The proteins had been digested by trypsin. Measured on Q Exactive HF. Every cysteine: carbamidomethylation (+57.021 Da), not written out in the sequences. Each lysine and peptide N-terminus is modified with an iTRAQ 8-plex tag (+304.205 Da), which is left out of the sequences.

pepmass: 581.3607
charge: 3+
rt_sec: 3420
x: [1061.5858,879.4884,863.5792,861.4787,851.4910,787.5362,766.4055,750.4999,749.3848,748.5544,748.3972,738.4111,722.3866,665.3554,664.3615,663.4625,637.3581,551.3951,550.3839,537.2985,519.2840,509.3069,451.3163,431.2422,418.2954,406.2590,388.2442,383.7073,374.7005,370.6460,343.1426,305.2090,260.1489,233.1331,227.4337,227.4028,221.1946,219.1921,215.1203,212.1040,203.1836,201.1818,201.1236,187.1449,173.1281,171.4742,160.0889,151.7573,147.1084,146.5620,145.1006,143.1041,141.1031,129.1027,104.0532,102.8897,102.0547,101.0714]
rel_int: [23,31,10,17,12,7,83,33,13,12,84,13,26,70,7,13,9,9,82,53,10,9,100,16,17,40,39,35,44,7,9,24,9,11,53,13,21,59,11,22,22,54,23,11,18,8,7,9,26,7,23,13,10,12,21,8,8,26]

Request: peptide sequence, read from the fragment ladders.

The 3+ precursor at m/z 581.3607 corresponds to a neutral mass of 1741.060 Da.

Starting from water plus a proton (19.018), the y series reads from the C-terminus:
y1 451.3163: +432.2985 = K(+304.21)
y2 550.3839: +99.0676 = V
y3 663.4625: +113.0786 = L/I
y4 750.4999: +87.0374 = S
y5 863.5792: +113.0793 = L/I
Intact peptide (MH+) less the final y ion: 878.49 = a gap that this step does not resolve

For the b series, read from the N-terminus and start from a proton (1.007):
b1 406.2590: +405.2517 = T with the terminal +304.21
b2 537.2985: +131.0395 = M
b3 665.3554: +128.0569 = Q
b4 766.4055: +101.0501 = T
b5 879.4884: +113.0829 = L/I

The peptide TMQTLLSLVK is the match, with a theoretical mass of 1741.063 Da. The mass differences alone cannot distinguish L from I.

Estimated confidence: 99%
Peak identities: y1 451.3163; b4-H2O 748.3972; b4 766.4055; y2 550.3839; b3 665.3554; b2 537.2985; b1 406.2590; y4 750.4999; b5 879.4884; Q immonium 101.0714; intact tag 305.2090; int LS 201.1236; b7-H2O 1061.5858; M immonium 104.0532; int LS-CO 173.1281; b5-H2O 861.4787; b4-NH3 749.3848; y3 663.4625; a4 738.4111; a5 851.4910; b2-H2O 519.2840; y5 863.5792; a3 637.3581; a2 509.3069